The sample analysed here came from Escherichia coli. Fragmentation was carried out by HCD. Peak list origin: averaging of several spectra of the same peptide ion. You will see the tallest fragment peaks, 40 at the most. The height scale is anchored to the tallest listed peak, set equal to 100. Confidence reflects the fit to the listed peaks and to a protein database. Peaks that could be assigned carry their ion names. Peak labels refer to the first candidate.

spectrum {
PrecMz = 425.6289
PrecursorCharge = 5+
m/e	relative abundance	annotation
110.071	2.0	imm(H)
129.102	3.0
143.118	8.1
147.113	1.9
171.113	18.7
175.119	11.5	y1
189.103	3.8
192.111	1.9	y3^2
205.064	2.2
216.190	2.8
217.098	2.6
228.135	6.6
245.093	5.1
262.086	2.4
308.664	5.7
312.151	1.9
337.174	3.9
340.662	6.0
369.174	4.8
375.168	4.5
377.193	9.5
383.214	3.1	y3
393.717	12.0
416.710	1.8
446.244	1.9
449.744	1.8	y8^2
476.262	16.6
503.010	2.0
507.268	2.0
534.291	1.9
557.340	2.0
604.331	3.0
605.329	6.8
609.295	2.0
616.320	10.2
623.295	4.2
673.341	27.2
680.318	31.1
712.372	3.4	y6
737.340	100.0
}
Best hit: VNDLRGESKNISVTEVHAR
Confidence: 60%
Other contenders: none found